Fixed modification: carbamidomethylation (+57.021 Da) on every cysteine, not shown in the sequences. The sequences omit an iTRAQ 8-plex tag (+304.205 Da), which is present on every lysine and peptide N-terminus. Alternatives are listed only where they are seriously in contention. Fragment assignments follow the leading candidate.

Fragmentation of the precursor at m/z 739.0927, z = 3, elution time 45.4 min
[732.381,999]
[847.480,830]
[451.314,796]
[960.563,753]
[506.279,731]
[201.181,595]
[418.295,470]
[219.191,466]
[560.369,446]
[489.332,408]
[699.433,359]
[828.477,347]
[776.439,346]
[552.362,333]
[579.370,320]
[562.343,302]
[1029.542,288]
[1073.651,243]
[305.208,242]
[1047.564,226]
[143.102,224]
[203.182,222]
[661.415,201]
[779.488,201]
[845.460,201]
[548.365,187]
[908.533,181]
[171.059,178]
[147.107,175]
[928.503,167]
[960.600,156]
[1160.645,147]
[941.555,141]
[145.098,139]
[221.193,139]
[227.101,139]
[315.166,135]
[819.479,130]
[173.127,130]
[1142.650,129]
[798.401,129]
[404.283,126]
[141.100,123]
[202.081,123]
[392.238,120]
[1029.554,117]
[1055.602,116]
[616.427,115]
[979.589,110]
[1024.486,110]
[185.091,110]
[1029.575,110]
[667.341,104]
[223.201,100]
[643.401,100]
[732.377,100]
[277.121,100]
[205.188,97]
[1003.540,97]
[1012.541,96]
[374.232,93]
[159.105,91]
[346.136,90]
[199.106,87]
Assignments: {"y1": 451.314, "y2": 579.370, "y4": 779.488, "y5": 908.533, "y6": 1055.602, "b1": 392.238, "b2": 506.279, "b4": 732.381, "b5": 845.460, "b7": 1047.564, "b8": 1160.645, "y2-NH3": 562.343, "b6-H2O": 928.503, "b7-H2O": 1029.554, "b8-H2O": 1142.650}
Best match: SNPELTTLFESIQK
ID confidence: 90%
Modified residues: only the fixed ones | Calculated mass: 2214.2357 Da | Cleavages seen: 10 of 13 | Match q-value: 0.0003 | Neutral mass: 2214.256 Da

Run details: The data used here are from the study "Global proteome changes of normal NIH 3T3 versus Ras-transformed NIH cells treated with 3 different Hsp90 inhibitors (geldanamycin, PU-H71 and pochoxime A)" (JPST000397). Species: Mus musculus. Sample details: material: cultured fibroblast cells; time: 24 h treatment; medium: DMEM with 10% fetal bovine serum; mixed in run: normal NIH-3T3 and Ras-transformed NIH-3T3 cells treated with vehicle (DMSO), geldanamycin, PU-H71 or pochoxime A. The peptides result from digestion with trypsin. The experiment used TripleTOF 5600 as its mass spectrometer.